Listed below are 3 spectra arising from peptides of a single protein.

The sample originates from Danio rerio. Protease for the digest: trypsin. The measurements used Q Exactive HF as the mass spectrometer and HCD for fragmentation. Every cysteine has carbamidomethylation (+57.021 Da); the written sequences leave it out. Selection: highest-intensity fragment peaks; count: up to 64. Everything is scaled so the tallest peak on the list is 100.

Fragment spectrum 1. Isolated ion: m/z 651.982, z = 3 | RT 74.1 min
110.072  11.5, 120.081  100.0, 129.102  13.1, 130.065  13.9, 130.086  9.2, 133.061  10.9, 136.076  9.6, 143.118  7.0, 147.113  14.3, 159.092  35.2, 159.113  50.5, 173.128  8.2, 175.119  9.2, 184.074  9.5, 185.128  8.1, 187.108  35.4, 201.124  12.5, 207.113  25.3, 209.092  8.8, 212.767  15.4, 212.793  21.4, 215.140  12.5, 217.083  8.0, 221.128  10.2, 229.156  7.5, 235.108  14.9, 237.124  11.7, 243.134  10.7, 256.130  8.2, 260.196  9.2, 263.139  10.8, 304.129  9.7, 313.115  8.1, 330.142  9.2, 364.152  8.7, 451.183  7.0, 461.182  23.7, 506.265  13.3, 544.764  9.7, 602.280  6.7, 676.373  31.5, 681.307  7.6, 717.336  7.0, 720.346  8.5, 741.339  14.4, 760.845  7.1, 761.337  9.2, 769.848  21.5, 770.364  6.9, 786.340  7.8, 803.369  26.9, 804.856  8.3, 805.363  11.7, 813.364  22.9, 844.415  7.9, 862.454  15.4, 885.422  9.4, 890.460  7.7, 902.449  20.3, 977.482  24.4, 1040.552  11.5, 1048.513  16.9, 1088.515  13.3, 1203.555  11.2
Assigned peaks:
- imm(F), 120.081
- y1-H2O, 129.102
- y1-NH3, 130.086
- y1, 147.113
- imm(W), 159.092
- a2, 215.140
- b2, 243.134
- y2, 260.196
- y4, 506.265
- y6, 676.373
- b7-H2O, 741.339
- y7, 862.454
- y8, 977.482
- y9, 1048.513
Best candidate: IETDAQTFADWGIDMLK
How sure: secure

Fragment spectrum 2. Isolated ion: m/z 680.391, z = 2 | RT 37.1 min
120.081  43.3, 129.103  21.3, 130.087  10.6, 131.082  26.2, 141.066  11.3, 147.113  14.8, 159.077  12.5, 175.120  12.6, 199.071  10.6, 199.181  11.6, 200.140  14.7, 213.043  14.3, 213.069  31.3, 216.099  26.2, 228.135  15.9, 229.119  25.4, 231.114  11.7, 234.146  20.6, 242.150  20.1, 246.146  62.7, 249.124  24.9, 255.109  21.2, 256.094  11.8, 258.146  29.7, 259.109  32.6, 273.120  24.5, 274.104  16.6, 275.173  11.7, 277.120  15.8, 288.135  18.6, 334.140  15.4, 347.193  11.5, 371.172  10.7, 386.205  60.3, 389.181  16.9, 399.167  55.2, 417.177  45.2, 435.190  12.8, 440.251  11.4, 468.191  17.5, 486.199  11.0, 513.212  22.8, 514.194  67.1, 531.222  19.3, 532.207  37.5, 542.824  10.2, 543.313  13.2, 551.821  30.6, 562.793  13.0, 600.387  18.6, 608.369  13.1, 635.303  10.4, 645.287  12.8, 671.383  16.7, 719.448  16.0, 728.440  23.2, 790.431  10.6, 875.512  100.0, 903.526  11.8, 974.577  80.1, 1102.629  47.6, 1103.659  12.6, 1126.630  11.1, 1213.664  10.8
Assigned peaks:
- imm(F), 120.081
- y1-H2O, 129.103
- y1-NH3, 130.087
- y1, 147.113
- y2, 234.146
- b3, 258.146
- b4, 386.205
- y9-H2O^2, 542.824
- y9-NH3^2, 543.313
- y9^2, 551.821
- y5, 600.387
- y10^2, 608.369
- precursor-H2O^2, 671.383
- y6, 728.440
- y7, 875.512
- y8, 974.577
- y9, 1102.629
- b10, 1126.630
- b11, 1213.664
Best candidate: SGIQVFQRPLSK
How sure: secure

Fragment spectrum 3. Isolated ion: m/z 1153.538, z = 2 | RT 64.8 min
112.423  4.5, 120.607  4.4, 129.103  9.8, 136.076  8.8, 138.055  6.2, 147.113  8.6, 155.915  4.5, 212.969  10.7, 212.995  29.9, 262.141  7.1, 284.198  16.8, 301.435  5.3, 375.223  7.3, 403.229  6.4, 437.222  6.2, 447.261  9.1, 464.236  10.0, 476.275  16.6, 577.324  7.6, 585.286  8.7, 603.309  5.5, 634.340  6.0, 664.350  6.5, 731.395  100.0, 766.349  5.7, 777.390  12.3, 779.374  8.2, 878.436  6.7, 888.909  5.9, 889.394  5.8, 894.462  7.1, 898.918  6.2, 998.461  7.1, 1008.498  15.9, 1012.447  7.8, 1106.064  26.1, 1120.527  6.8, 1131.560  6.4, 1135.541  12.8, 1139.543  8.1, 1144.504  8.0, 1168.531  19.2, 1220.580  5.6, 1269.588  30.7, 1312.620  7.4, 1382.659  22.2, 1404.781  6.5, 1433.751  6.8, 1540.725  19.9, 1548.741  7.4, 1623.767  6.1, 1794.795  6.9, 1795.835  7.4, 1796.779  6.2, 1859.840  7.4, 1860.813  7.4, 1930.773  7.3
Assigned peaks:
- y1-H2O, 129.103
- imm(Y), 136.076
- y1, 147.113
- y2, 262.141
- b3, 284.198
- y3, 375.223
- b4, 447.261
- y4, 476.275
- y5, 577.324
- int(PGTTLD), 585.286
- y6, 634.340
- y7, 731.395
- b7, 766.349
- y8, 894.462
- y10, 1008.498
- b11-H2O, 1120.527
- y11, 1168.531
- y12, 1269.588
- y13, 1382.659
- y15, 1540.725
- y16-CH4SO, 1623.767
- y18-CH4SO, 1795.835
- y18, 1859.840
Best candidate: LGIYGDM(+15.99)GTLTCGGYPGTTLDK
How sure: secure

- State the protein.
  Alpha-galactosidase (naga, A0A0R4IJL2).

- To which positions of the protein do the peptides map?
  LGIYGDMGTLTCGGYPGTTLDK (117-138), IETDAQTFADWGIDMLK (139-155), SGIQVFQRPLSK (323-334).

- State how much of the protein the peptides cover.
  Covered residues: 51/437 (12%).